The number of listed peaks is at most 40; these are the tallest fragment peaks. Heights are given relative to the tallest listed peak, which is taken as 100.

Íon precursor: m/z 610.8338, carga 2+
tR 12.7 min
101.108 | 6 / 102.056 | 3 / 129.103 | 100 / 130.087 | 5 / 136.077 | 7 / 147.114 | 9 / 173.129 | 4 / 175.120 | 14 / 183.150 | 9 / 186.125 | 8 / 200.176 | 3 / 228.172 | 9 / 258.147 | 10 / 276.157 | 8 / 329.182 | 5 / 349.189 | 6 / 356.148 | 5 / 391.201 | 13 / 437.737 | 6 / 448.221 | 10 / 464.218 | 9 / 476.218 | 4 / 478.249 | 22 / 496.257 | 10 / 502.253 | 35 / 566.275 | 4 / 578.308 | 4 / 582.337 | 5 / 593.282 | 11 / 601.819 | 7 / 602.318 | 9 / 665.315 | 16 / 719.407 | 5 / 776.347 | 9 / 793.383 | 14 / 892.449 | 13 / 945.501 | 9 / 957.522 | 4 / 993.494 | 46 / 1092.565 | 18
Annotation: 101.108: a1 | 102.056: immonium E | 129.103: y1-H2O | 130.087: y1-NH3 | 136.077: immonium Y | 147.114: y1 | 200.176: a2 | 228.172: b2 | 258.147: y2-H2O | 276.157: y2 | 329.182: int TVQ | 356.148: int PEE | 391.201: int VQY | 502.253: y4 | 601.819: prec-H2O^2 | 602.318: prec-NH3^2 | 665.315: y5 | 719.407: b6 | 776.347: y6-NH3 | 793.383: y6 | 892.449: y7 | 945.501: b8 | 993.494: y8 | 1092.565: y9
Ranking:
1. KVTVQYPEEK - 0.99
Mods: none
Formula: C55H89N13O18
Bonds covered: 8 of 9
Observed mass: 1219.653 Da
Order not fixed by the main ion series: P7-E8

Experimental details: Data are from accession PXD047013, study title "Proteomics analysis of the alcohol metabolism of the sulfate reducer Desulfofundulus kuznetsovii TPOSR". Biological source: Desulfofundulus sp. TPOSR. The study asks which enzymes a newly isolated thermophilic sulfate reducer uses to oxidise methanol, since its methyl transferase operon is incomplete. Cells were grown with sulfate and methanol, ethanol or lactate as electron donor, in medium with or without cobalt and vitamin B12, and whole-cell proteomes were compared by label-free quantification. Sample details: strain: TPOSR (DSM 110707); genome: GCF_011393055.1; material: cells; treatment: methanol (20 mM) as electron donor; time: mid-exponential phase. Digested with trypsin. The instrument in this experiment was Orbitrap Exploris 480; ions were fragmented by HCD.